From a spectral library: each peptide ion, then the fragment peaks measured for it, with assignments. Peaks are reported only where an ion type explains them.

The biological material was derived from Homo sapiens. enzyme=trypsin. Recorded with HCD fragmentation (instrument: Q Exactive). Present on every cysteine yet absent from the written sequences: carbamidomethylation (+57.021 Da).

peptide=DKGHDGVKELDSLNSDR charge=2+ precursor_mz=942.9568
110.07/22 "imm(H)"
175.12/465 "y1"
195.09/50 "int. GH"
253.09/24 "int. HD"
310.11/93 "int. GHD"
377.18/28 "y3"
410.21/90 "a4"
438.21/277 "b4"
491.22/62 "y4"
536.21/27 "b5-NH3"
553.23/585 "b5"
610.26/27 "b6"
681.33/62 "a7"
691.34/768 "y6"
709.33/332 "b7"
724.36/52 "y13^2+"
783.88/50 "y14-H2O^2+"
792.88/327 "y14^2+"
806.36/152 "y7"
812.39/54 "y15-H2O^2+"
821.39/754 "y15^2+"
837.42/155 "b8"
876.43/105 "y16-H2O^2+"
885.44/999 "y16^2+"
919.45/256 "y8"
933.95/753 "parent-H2O^2+"
934.44/948 "parent-NH3^2+"
948.45/75 "b9-H2O"
966.46/78 "b9"
1048.49/379 "y9"
1079.55/109 "b10"
1176.58/635 "y10"
1194.57/407 "b11"
1275.65/62 "y11"
1332.67/914 "y12"
1394.69/29 "b13"
1447.70/366 "y13"
1584.76/29 "y14"
1710.79/223 "b16"
Reliability: 0.99

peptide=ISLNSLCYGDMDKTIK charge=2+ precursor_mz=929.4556
129.10/952 "y1-H2O"
130.09/320 "y1-NH3"
147.11/823 "y1"
173.13/633 "a2"
201.12/584 "b2"
260.20/146 "y2"
296.20/136 "b3-H2O"
315.16/295 "int. SLN"
489.34/263 "y4"
497.27/238 "b5-H2O"
735.41/235 "y6"
772.86/270 "y13^2+"
829.40/148 "y14^2+"
872.91/208 "y15^2+"
907.45/631 "y8"
920.45/358 "parent-H2O^2+"
1070.52/577 "y9"
1230.55/999 "y10"
1343.63/344 "y11"
1430.66/568 "y12"
1544.72/168 "y13"
Reliability: 0.99

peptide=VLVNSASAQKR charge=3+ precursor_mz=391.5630
131.08/48 "int. SA-CO"
159.08/46 "int. SA"
174.09/60 "int. NS-CO"
175.12/232 "y1"
185.16/999 "a2"
186.12/83 "int. VN-CO"
202.08/118 "int. NS"
213.16/334 "b2"
214.12/188 "int. VN"
273.12/37 "int. NSA"
283.14/55 "int. VNS-H2O"
295.17/71 "y5^2+"
301.15/78 "int. VNS"
303.21/45 "y2"
330.69/70 "y6^2+"
365.20/60 "y7-H2O^2+"
374.21/218 "y7^2+"
422.22/96 "y8-H2O^2+"
422.72/134 "y8-NH3^2+"
431.23/364 "y8^2+"
431.27/66 "y3"
471.76/46 "y9-H2O^2+"
472.25/91 "y9-NH3^2+"
480.76/229 "y9^2+"
502.31/185 "y4"
537.31/78 "y10^2+"
572.31/36 "y5-NH3"
589.34/649 "y5"
660.38/393 "y6"
729.40/34 "y7-H2O"
730.38/34 "y7-NH3"
747.41/713 "y7"
843.44/43 "y8-H2O"
844.43/131 "y8-NH3"
861.45/583 "y8"
Reliability: 0.99

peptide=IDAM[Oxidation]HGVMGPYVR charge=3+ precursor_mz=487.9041
110.07/51 "imm(H)"
175.12/44 "y1"
201.12/999 "a2"
411.22/30 "y7^2+"
431.21/49 "y8-NH3^2+"
508.26/88 "y9^2+"
534.30/41 "y4"
591.32/103 "y5"
642.81/70 "y12-CH4SO^2+"
674.81/71 "y12^2+"
722.36/107 "y6"
878.45/155 "y8"
1015.51/48 "y9"
Reliability: 0.99

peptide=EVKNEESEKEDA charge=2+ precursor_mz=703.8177
102.06/166 "a1"
201.12/628 "a2"
205.08/205 "y2"
228.17/88 "int. VK"
229.12/100 "b2"
244.09/80 "int. NE"
245.08/103 "int. ED"
316.11/159 "y3-H2O"
334.12/96 "y3"
339.20/99 "b3-H2O"
373.17/120 "int. KED"
453.24/178 "b4-H2O"
462.22/459 "y4"
471.25/142 "b4"
474.22/108 "int. ESEK"
581.25/125 "y10-NH3^2+"
582.29/123 "b5-H2O"
589.76/817 "y10^2+"
592.77/291 "b10-H2O^2+"
600.30/92 "b5"
601.78/124 "b10^2+"
639.30/220 "y11^2+"
650.29/435 "b11-H2O^2+"
659.29/373 "b11^2+"
678.29/374 "y6"
694.81/999 "parent-H2O^2+"
711.33/118 "b6-H2O"
789.32/115 "y7-H2O"
807.33/252 "y7"
918.36/102 "y8-H2O"
927.40/189 "b8-H2O"
928.39/99 "b8-NH3"
936.38/291 "y8"
945.42/141 "b8"
1032.41/107 "y9-H2O"
1033.40/98 "y9-NH3"
1050.42/798 "y9"
1055.50/121 "b9-H2O"
1073.51/108 "b9"
1178.51/347 "y10"
Reliability: 0.99

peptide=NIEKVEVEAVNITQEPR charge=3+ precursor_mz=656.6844
102.06/204 "imm(E)"
175.12/85 "y1"
200.14/462 "a2"
201.12/94 "int. VE-CO"
214.12/77 "int. VN"
228.13/215 "b2"
229.12/71 "int. VE"
255.14/71 "y2-NH3"
272.17/415 "y2"
357.18/71 "b3"
401.21/80 "y3"
471.25/113 "b8^2+"
506.77/122 "b9^2+"
529.27/259 "y4"
584.34/68 "b5"
630.32/999 "y5"
713.38/114 "b6"
743.40/348 "y6"
812.45/120 "b7"
840.42/139 "y7-NH3"
857.45/880 "y7"
939.49/57 "y8-NH3"
941.49/172 "b8"
956.51/118 "y8"
1010.52/49 "y9-NH3"
1012.53/371 "b9"
1027.55/70 "y9"
1111.59/87 "b10"
1225.64/71 "b11"
Reliability: 0.99